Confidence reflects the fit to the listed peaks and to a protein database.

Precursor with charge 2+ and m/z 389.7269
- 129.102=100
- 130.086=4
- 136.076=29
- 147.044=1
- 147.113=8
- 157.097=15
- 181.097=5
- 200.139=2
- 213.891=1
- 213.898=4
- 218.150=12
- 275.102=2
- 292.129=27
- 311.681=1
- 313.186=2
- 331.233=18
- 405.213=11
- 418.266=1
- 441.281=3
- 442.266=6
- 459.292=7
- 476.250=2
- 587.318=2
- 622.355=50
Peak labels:
* 147.113 = y1
* 218.150 = y2
* 331.233 = y3
* 459.292 = y4
* 622.355 = y5
* 311.681 = y5^2
* 157.097 = b2
* 130.086 = y1-NH3
* 200.139 = y2-H2O
* 441.281 = y4-H2O
* 442.266 = y4-NH3
* 129.102 = a2
* 292.129 = int(YQ)
* 313.186 = int(QLA)
* 405.213 = int(YQL)
* 476.250 = int(YQLA)
* 136.076 = imm(Y)
Top candidate: GVYQLAK 0.99
Elemental formula: C36H59N9O10; Mass error: +1.0 ppm; Explained intensity: 95%; Bonds covered: 5 of 6; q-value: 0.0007; From protein: Sll0596 protein (sll0596, Q55852); Location: 147-153; Organism: Synechocystis sp.; Observed mass: 777.439 Da; Residues whose order the peaks leave open: G1-V2

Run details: Sample origin: Synechocystis sp. PCC 6803. The sample: strain: PCC 6803 wild type; material: cells; genotype: wild type carrying rhamnose-inducible FLAG-tagged protein plasmid; medium: CD medium, high-density cultivation; time: 24 h after rhamnose induction; extract: anti-FLAG co-immunoprecipitation eluate. The digesting enzyme was trypsin. Spectrometer: Q Exactive HF. Fragment peaks have been charge-reduced to 1+ wherever their charge could be determined.